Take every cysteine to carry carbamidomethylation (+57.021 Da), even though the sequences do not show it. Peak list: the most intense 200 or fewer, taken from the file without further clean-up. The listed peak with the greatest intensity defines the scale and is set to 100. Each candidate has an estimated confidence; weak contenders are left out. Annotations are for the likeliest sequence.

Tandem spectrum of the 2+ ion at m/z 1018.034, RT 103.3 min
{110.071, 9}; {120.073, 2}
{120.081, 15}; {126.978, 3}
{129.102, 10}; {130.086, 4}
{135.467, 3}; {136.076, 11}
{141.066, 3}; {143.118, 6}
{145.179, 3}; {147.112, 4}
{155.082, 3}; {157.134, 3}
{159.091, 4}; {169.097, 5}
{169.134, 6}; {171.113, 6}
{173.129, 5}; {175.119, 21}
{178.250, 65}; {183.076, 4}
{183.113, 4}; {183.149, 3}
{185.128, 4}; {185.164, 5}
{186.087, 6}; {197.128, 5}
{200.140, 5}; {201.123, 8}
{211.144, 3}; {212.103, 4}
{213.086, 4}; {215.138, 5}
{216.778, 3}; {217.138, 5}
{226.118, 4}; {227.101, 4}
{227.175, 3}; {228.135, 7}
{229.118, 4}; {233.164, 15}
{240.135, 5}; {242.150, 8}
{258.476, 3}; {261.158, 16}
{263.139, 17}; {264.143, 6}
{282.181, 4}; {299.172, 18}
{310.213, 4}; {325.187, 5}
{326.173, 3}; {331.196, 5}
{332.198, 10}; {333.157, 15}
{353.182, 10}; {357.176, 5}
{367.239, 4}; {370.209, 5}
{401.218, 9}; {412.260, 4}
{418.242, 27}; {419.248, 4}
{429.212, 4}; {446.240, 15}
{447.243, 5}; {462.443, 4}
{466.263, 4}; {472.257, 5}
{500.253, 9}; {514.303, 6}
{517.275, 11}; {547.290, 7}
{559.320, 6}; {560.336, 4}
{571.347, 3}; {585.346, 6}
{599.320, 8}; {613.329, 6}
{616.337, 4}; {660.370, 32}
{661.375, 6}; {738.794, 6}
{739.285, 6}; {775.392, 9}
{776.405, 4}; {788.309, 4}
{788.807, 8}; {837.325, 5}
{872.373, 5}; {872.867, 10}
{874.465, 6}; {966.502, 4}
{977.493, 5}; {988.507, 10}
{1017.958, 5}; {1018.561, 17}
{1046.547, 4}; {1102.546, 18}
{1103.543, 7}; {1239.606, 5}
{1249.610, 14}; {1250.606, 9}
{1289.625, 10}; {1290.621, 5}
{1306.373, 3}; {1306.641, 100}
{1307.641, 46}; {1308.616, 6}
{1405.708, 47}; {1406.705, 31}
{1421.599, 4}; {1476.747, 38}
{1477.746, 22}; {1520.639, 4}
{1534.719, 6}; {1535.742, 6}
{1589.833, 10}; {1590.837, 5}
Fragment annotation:
175.119  y1
418.242  y4
547.290  y5
660.370  y6
775.392  y7
874.465  y8
988.507  y9
1102.546  y10
1249.610  y11
1306.641  y12
1405.708  y13
1476.747  y14
1589.833  y15
261.158  b2
332.198  b3
446.240  b4
559.320  b5
401.218  y4-NH3
1289.625  y12-NH3
429.212  b4-NH3
233.164  a2
143.118  int(AV-CO)
157.134  int(LA-CO)
171.113  int(AV)
185.128  int(LA)
186.087  int(AN)
200.140  int(NL-CO)
201.123  int(DL-CO)
228.135  int(NL)
229.118  int(DL)
299.172  int(ANL)
333.157  int(FAN)
370.209  int(ANLA)
120.081  imm F
419.248  y4 13C
447.243  b4 13C
661.375  y6 13C
1103.543  y10 13C
1250.606  y11 13C
1290.621  y12-NH3 13C
1307.641  y12 13C
1406.705  y13 13C
1477.746  y14 13C
1590.837  y15 13C
Peptide call: IFANLAVGFNNVDLEAATR (prob. 0.99)
Modifications: none | Chemical formula: C91H143N25O28 | Backbone bonds with an ion: 15 of 18 | Residues whose order the peaks leave open: I1-F2, A16-T18

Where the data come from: The material is from Moorella thermoacetica ATCC 39073. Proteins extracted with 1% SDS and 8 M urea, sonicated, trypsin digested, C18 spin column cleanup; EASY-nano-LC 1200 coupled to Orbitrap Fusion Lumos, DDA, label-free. Sample details: strain: ATCC 39073. Proteolytic enzyme: trypsin. Fragmentation was carried out by HCD, with Orbitrap Fusion Lumos as the instrument.